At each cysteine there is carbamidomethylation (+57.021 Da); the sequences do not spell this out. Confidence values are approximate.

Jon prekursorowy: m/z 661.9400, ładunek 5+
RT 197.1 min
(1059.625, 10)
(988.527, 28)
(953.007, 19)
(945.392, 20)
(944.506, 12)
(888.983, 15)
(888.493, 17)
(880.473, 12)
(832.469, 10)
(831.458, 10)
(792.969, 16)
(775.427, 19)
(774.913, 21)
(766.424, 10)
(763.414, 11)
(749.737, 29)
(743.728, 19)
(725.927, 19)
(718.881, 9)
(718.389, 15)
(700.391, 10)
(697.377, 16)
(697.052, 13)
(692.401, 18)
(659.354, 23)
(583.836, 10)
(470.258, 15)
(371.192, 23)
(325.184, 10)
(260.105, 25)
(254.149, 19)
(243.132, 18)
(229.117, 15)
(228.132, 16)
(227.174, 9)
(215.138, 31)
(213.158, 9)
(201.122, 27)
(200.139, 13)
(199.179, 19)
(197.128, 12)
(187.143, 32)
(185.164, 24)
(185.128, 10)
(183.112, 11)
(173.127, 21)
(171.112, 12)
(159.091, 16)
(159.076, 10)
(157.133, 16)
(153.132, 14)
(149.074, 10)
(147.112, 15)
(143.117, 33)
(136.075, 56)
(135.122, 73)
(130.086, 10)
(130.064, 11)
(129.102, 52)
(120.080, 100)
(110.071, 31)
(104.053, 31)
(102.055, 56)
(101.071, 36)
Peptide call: LEQVSSDEGIGTLAENLLEALREHPDVNKK at M+1 (0.90)
Mods: none
Cleavages seen: 13 of 29
From protein: E3 ubiquitin-protein ligase UBR4 (UBR4, Q5T4S7)
Organism: Homo sapiens
Peak identities:
(1059.625, 10) "n/a"
(988.527, 28) "y17++"
(953.007, 19) "y16++"
(945.392, 20) "n/a"
(944.506, 12) "y16-NH3++"
(888.983, 15) "n/a"
(888.493, 17) "y15++"
(880.473, 12) "n/a"
(832.469, 10) "n/a"
(831.458, 10) "y14++"
(792.969, 16) "n/a"
(775.427, 19) "n/a"
(774.913, 21) "y13++"
(766.424, 10) "y13-NH3++"
(763.414, 11) "n/a"
(749.737, 29) "y20+++"
(743.728, 19) "n/a"
(725.927, 19) "n/a"
(718.881, 9) "n/a"
(718.389, 15) "y12++"
(700.391, 10) "y6"
(697.377, 16) "n/a"
(697.052, 13) "y18+++"
(692.401, 18) "n/a"
(659.354, 23) "y17+++"
(583.836, 10) "n/a"
(470.258, 15) "b4"
(371.192, 23) "b3"
(325.184, 10) "n/a"
(260.105, 25) "n/a"
(254.149, 19) "n/a"
(243.132, 18) "b2"
(229.117, 15) "n/a"
(228.132, 16) "int. GIG"
(227.174, 9) "n/a"
(215.138, 31) "a2"
(213.158, 9) "n/a"
(201.122, 27) "n/a"
(200.139, 13) "n/a"
(199.179, 19) "n/a"
(197.128, 12) "n/a"
(187.143, 32) "n/a"
(185.164, 24) "n/a"
(185.128, 10) "n/a"
(183.112, 11) "n/a"
(173.127, 21) "n/a"
(171.112, 12) "n/a"
(159.091, 16) "n/a"
(159.076, 10) "n/a"
(157.133, 16) "n/a"
(153.132, 14) "n/a"
(149.074, 10) "n/a"
(147.112, 15) "y1"
(143.117, 33) "n/a"
(136.075, 56) "n/a"
(135.122, 73) "n/a"
(130.086, 10) "y1-NH3"
(130.064, 11) "n/a"
(129.102, 52) "y1-H2O"
(120.080, 100) "n/a"
(110.071, 31) "imm. H"
(104.053, 31) "n/a"
(102.055, 56) "imm. E"
(101.071, 36) "imm. Q"

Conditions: Sampled organism(s): Homo sapiens. Cleaved with trypsin. Method used for fragmentation: HCD.